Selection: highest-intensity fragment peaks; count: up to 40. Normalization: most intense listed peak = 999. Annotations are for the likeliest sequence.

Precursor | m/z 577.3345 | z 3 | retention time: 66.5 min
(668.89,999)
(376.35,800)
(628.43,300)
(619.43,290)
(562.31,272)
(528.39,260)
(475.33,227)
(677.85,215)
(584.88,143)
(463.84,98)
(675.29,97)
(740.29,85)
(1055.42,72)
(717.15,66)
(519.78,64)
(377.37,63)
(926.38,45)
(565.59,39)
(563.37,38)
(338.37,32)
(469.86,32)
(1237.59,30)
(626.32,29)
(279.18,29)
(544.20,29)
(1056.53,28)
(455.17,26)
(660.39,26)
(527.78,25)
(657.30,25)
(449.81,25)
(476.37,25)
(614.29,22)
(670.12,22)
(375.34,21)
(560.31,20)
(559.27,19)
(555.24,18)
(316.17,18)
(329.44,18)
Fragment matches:
376.35,y1
475.33,y2
562.31,y3
675.29,y4
338.37,y4 2+
555.24,b3
626.32,b4
740.29,b5
926.38,b6
463.84,b6 2+
1055.42,b7
528.39,b7 2+
584.88,b8 2+
628.43,b9 2+
677.85,b10 2+
657.30,y4-H2O
1237.59,b9-H2O
619.43,b9-H2O 2+
668.89,b10-H2O 2+
377.37,y1 isotope
476.37,y2 isotope
563.37,y3 isotope
1056.53,b7 isotope
Peptide: [TMT6plex]-PDIANWELSVK[TMT6plex]
Estimated probability: 99%
Formula: C74[13C]8H130N16[15N]2O22
Theoretical neutral mass: 1728.9816 Da
Cleavages seen: 8 of 10
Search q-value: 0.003
Residues the ladder does not order: P1-I3

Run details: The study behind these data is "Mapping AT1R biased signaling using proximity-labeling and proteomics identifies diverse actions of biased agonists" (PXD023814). Sample from Homo sapiens. Sample conditions: material: cells (streptavidin-enriched proximity-labeled proteins); genotype: doxycycline-inducible AT1R-APEX overexpression; extract: biotin-streptavidin enrichment; method: TMT multiplexed labeling, Orbitrap. Enzyme: trypsin. Fragmentation used: CID. Low-resolution MS/MS; allow 0.5 m/z on fragment masses.